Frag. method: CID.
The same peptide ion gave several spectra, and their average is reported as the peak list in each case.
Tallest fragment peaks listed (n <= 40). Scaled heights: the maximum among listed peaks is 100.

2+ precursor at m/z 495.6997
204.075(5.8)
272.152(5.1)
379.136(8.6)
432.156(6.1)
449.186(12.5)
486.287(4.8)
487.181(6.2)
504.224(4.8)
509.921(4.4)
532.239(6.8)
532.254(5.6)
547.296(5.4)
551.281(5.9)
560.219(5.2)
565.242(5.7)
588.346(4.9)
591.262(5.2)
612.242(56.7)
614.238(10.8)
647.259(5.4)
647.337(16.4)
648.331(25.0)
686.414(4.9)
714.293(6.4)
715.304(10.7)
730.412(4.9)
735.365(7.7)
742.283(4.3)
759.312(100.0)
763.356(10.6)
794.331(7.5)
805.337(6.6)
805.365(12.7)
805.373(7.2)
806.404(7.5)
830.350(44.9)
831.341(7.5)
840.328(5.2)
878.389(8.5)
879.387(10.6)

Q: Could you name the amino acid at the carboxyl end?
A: Arginine, written R.

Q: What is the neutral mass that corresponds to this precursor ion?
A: 989.385 Da. Working: subtract the proton mass 1.00728 from the m/z, then multiply by 2.

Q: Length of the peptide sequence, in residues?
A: It has 7 residues.

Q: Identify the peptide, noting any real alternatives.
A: C[+57.0215]AFYNC[+57.0215]R, probability 99%

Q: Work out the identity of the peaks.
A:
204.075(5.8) a2
272.152(5.1) unknown
379.136(8.6) b3
432.156(6.1) y3-NH3
449.186(12.5) y3
486.287(4.8) unknown
487.181(6.2) precursor-NH3^2
504.224(4.8) unknown
509.921(4.4) unknown
532.239(6.8) unknown
532.254(5.6) unknown
547.296(5.4) unknown
551.281(5.9) unknown
560.219(5.2) unknown
565.242(5.7) unknown
588.346(4.9) unknown
591.262(5.2) unknown
612.242(56.7) y4
614.238(10.8) unknown
647.259(5.4) unknown
647.337(16.4) unknown
648.331(25.0) unknown
686.414(4.9) unknown
714.293(6.4) unknown
715.304(10.7) unknown
730.412(4.9) unknown
735.365(7.7) unknown
742.283(4.3) y5-NH3
759.312(100.0) y5
763.356(10.6) unknown
794.331(7.5) unknown
805.337(6.6) unknown
805.365(12.7) unknown
805.373(7.2) unknown
806.404(7.5) unknown
830.350(44.9) y6
831.341(7.5) y6 isotope
840.328(5.2) unknown
878.389(8.5) unknown
879.387(10.6) unknown

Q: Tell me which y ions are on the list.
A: y3, y4, y5 and y6.

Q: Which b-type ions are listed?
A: b3.

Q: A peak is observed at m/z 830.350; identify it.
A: The peak at m/z 830.350 is the ion y6, which here means the last 6 residues (AFYNCR), charge 1+.

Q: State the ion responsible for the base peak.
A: At m/z 759.312 the ion is y5, which denotes the last 5 residues (FYNCR), charge 1+.